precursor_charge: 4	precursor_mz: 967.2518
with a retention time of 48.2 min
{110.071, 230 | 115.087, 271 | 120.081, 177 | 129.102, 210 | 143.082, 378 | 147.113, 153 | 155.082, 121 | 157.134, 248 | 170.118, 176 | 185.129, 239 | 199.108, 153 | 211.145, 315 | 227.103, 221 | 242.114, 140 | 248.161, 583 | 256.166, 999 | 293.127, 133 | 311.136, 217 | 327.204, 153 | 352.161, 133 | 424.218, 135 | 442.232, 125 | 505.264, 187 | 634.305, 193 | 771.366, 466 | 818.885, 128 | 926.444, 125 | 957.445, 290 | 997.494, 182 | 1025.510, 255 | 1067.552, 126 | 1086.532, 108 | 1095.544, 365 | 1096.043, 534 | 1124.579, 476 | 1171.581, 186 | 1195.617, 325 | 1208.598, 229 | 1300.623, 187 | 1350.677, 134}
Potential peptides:
1. AALAGGTTMIIDHVVPEPGSSLLTSFEK(+86.04)WHEAADTK (40%)
2. other (60%)
Observed mass: 3864.978 Da
Peak identities: 256.166 (b3); 248.161 (y2); 1096.043 (y19 2+ isotope); 771.366 (y7); 143.082 (b2); 1095.544 (y19 2+); 957.445 (y8); 115.087 (a2); 157.134 (internal AL-CO); 185.129 (internal AL); 110.071 (imm(H)); 1208.598 (y21 2+); 227.103 (internal PE); 129.102 (y1-H2O); 634.305 (y6); 505.264 (y5); 1300.623 (y10); 1171.581 (y9); 120.081 (imm(F)); 199.108 (internal PE-CO); 147.113 (y1); 327.204 (b4); 242.114 (internal PGS); 352.161 (internal DHV); 442.232 (internal PGSSL); 155.082 (internal PG); 1086.532 (y19-H2O 2+)

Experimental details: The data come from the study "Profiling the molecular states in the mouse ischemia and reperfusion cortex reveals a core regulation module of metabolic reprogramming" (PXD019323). The analysed material came from Mus musculus. The digestion used trypsin. Spectra from Q Exactive Plus, fragmentation method HCD.